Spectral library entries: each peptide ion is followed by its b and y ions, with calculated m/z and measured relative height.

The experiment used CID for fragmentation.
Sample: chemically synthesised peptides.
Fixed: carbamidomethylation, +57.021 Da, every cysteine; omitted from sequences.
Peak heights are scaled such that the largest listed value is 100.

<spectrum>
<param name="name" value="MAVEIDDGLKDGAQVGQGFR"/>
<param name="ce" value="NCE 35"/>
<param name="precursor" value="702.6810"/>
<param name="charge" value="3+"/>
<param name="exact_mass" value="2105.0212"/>
<Mz>203.085 302.153 322.187 332.182 379.209 396.212 431.196 507.267 517.754 544.280 564.289 581.802 594.284 622.795 638.344 658.314 659.307 663.357 666.855 722.343 724.368 771.877 774.334 781.882 791.416 800.388 831.355 838.424 862.453 864.417 892.928 902.945 919.474 944.439 952.479 966.462 987.998 1034.501 1072.534 1187.561 1244.583 1315.620 1443.678</Mz>
<abundance>3 9 2 3 9 5 12 8 2 11 77 10 3 3 4 15 8 33 13 19 16 57 10 65 17 8 4 64 2 11 7 86 3 17 100 12 30 3 2 2 1 5 1</abundance>
<label>"b2" "b3" "y2" "y6++" "y3" "y7++" "b4" "y4" "y10++" "b5" "y5" "y11++" "b11++" "b12++" "y12++" "b13++" "b6" "y6" "y13++" "b14++" "y14++" "b15++" "b7" "y15++" "y7" "b16++" "b8" "y16++" "y8" "b17++" "b18++" "y17++" "y9" "b9" "y18++" "b19++" "y19++" "y10" "b10" "b11" "b12" "b13" "b14"</label>
</spectrum>

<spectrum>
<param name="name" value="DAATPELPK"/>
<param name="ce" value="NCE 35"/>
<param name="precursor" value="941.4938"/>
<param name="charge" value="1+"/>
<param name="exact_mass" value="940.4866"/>
<Mz>357.250 359.156 456.209 486.292 583.345 585.251 684.393 698.336 755.430 795.388 826.467</Mz>
<abundance>12 7 3 1 100 10 17 47 11 4 59</abundance>
<label>"y3" "b4" "b5" "y4" "y5" "b6" "y6" "b7" "y7" "b8" "y8"</label>
</spectrum>

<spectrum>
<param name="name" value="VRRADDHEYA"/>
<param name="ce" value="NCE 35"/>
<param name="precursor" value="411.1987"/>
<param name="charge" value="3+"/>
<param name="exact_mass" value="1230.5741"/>
<Mz>253.118 299.675 317.627 357.188 375.140 382.161 425.718 490.239 571.771 598.342 713.369</Mz>
<abundance>12 4 4 10 3 67 27 100 13 3 9</abundance>
<label>"y2" "b5++" "y5++" "b6++" "y6++" "y3" "b7++" "b8++" "b9++" "b5" "b6"</label>
</spectrum>

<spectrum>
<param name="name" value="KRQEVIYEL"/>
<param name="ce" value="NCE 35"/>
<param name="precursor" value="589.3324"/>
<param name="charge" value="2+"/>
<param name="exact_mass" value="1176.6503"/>
<Mz>261.145 285.203 377.732 413.262 424.208 459.264 523.785 525.285 537.292 542.305 636.360 641.373 754.457 917.520 1046.563 1049.563</Mz>
<abundance>5 2 3 1 13 17 100 3 5 7 2 22 58 35 3 3</abundance>
<label>"y2" "b2" "b6++" "b3" "y3" "b7++" "b8++" "y8++" "y4" "b4" "y5" "b5" "b6" "b7" "b8" "y8"</label>
</spectrum>

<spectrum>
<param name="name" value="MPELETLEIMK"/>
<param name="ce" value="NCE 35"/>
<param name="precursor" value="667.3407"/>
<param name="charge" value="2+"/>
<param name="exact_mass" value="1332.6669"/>
<Mz>229.101 278.153 358.143 391.237 471.227 520.280 553.294 600.270 601.820 633.364 701.317 734.412 814.401 863.454 943.444 976.538 1056.528 1105.581 1187.569 1202.634</Mz>
<abundance>2 5 13 6 6 11 2 7 100 8 2 19 3 30 5 24 6 22 4 17</abundance>
<label>"b2" "y2" "b3" "y3" "b4" "y4" "y9++" "b5" "y10++" "y5" "b6" "y6" "b7" "y7" "b8" "y8" "b9" "y9" "b10" "y10"</label>
</spectrum>